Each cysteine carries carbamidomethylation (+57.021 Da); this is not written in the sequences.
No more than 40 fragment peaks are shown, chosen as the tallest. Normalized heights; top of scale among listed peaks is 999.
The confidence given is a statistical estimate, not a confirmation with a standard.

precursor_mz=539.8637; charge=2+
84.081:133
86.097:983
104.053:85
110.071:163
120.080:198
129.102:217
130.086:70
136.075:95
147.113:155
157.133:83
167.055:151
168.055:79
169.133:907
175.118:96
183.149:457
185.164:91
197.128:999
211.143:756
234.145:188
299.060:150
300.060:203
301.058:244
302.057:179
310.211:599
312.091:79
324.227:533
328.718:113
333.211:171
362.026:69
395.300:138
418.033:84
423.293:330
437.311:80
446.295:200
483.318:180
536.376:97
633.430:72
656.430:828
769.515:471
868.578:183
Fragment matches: 84.081 -> imm K-NH3, 86.097 -> imm L/I, 129.102 -> y1-H2O, 130.086 -> y1-NH3, 147.113 -> y1, 169.133 -> int PV-CO, 183.149 -> a2, 197.128 -> int PV, 211.143 -> b2, 234.145 -> y2, 310.211 -> b3, 324.227 -> int LPI, 328.718 -> y6^2+, 333.211 -> y3, 395.300 -> a4, 423.293 -> b4, 437.311 -> int LPIL, 446.295 -> y4, 483.318 -> y9^2+, 633.430 -> b6, 656.430 -> y6, 769.515 -> y7, 868.578 -> y8
First choice: LPVLPILVSK, 0.99
Theoretical neutral mass: 1077.7162 Da | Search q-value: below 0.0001 | Neutral mass: 1077.713 Da

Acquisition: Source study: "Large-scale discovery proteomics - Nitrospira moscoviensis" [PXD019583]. This one is from Nitrospira moscoviensis. Conditions of this sample: run type: fraction series; strain: M-1; genome: NZ_CP011801.1; material: cells; medium: NOB mineral salts medium with nitrite; setting: membrane bioreactor, steady state; extract: soluble protein fraction, high pH reversed-phase fractionated; fraction: high pH fraction 8. Digestion enzyme: trypsin. For these measurements the instrument was Q Exactive.